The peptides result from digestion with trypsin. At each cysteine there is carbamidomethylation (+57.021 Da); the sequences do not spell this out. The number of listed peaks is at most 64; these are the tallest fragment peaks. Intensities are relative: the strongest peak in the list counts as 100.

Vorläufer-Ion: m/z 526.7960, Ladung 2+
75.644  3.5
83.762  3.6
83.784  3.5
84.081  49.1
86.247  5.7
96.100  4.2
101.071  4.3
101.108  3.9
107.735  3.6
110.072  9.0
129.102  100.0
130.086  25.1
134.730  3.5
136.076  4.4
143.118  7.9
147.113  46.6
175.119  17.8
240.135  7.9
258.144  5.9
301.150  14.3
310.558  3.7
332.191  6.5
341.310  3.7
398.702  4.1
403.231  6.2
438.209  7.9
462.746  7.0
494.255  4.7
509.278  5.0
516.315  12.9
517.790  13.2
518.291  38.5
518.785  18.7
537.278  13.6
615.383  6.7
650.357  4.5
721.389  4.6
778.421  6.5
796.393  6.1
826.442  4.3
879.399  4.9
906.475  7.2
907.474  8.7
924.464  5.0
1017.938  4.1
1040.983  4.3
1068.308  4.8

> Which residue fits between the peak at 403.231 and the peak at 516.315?
A residue mass of 113.084, that of leucine or isoleucine (L/I), matches the observed gap of 113.084.

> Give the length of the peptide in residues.
A total of 10 residues.

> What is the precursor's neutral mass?
Taking the proton mass 1.00728 off the m/z and then multiplying by 2 gives 1051.577 Da.

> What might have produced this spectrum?
KGDHVLAGQK (99%)

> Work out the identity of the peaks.
- 84.08: immonium K-NH3
- 101.07: immonium Q
- 101.11: a1
- 110.07: immonium H
- 129.10: y1-H2O
- 130.09: y1-NH3
- 147.11: y1
- 258.14: y2-NH3
- 301.15: b3
- 332.19: y3
- 403.23: y4
- 438.21: b4
- 462.75: y9 2+
- 516.32: y5
- 517.79: precursor-H2O 2+
- 518.29: precursor-NH3 2+
- 537.28: b5
- 615.38: y6
- 650.36: b6
- 721.39: b7
- 778.42: b8
- 906.48: b9
- 907.47: y9-NH3

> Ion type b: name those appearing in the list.
b3, b4, b5, b6, b7, b8 and b9.

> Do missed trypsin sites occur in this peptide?
1 missed, following K1.

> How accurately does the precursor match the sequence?
The error is 0.0 ppm relative to the theoretical m/z of 526.7960.